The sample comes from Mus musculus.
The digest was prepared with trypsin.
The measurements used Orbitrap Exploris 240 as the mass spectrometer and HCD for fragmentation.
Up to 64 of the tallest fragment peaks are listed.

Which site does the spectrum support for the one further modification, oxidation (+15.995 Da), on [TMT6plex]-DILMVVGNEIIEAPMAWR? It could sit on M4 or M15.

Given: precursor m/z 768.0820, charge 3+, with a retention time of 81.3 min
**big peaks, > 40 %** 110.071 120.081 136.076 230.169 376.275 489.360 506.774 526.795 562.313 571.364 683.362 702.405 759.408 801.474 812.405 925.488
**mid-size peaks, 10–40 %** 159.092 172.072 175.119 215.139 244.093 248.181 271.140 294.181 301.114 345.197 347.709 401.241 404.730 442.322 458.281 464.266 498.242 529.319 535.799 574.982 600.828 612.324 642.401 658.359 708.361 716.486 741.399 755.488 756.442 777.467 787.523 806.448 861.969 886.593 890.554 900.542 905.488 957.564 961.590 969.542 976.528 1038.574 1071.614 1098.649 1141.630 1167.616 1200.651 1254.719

Compatible with b4 at 702.405, b5 at 801.474 and b6 at 900.542: M15. Not compatible: M4. Site assignment: M15 ([TMT6plex]-DILMVVGNEIIEAPM[Oxidation]AWR).

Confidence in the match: 0.90
Interpreted peaks: 175.119 y1, 345.197 b1, 458.281 b2, 571.364 b3, 702.405 b4, 801.474 b5, 900.542 b6, 957.564 b7, 1071.614 b8, 1200.651 b9, 612.324 y5-CH4SO, 683.362 y6-CH4SO, 812.405 y7-CH4SO, 925.488 y8-CH4SO, 1038.574 y9-CH4SO, 1167.616 y10-CH4SO, 271.140 internal VGN, 301.114 internal GNE, 159.092 immonium W, 230.169 cleaved tag